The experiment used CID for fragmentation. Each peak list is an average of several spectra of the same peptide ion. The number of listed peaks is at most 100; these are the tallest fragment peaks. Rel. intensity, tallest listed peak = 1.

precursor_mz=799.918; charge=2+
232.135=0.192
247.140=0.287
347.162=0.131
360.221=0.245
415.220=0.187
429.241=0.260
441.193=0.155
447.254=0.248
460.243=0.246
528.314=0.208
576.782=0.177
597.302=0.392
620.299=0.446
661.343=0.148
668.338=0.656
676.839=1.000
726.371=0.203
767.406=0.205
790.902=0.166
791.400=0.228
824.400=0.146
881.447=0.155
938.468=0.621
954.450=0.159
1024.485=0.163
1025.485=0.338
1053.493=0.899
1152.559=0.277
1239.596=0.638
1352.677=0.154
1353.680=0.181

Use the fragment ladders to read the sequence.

A precursor at m/z 799.918 with charge 2+ means a neutral mass of 1597.821 Da.

In the y series, reading runs from the C-terminus and begins at water plus a proton (19.018):
y2 232.135: +213.117 = a gap, perhaps G + R, or N + V
y3 347.162: +115.027 = D
y4 460.243: +113.081 = L/I
y5 597.302: +137.059 = H
y6 668.338: +71.036 = A
y7 767.406: +99.068 = V
y8 881.447: +114.041 = N
y9 938.468: +57.021 = G
y10 1053.493: +115.025 = D
y11 1152.559: +99.066 = V
y12 1239.596: +87.037 = S
y13 1352.677: +113.081 = L/I
Last y -> MH+ (whole peptide): 246.15 = a gap, perhaps F + V

In the b series, reading runs from the N-terminus and begins at a proton (1.007):
b2 247.140: +246.133 = a gap, perhaps F + V
b3 360.221: +113.081 = L/I
b4 447.254: +87.033 = S
b6 661.343: +214.089 = a gap, perhaps D + V

So far the sequence reads [gap 246.133]LSVDGNVAHLD[gap 213.117], with masses in place of the unread parts. Each L may be isoleucine.

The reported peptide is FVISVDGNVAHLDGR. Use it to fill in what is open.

246.133 = FV (calculated 246.137)
213.117 = GR (calculated 213.123)
Total: 1597.821 Da calculated, 1597.821 Da from the precursor.

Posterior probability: 99%
Interpreted peaks: 232.135 (y2) | 347.162 (y3) | 460.243 (y4) | 597.302 (y5) | 668.338 (y6) | 767.406 (y7) | 881.447 (y8) | 938.468 (y9) | 1053.493 (y10) | 1152.559 (y11) | 576.782 (y11++) | 1239.596 (y12) | 620.299 (y12++) | 1352.677 (y13) | 676.839 (y13++) | 726.371 (y14++) | 247.140 (b2) | 360.221 (b3) | 447.254 (b4) | 661.343 (b6) | 429.241 (b4-H2O) | 528.314 (b5-H2O) | 790.902 (precursor-H2O++) | 791.400 (precursor-NH3++) | 1353.680 (y13 13C)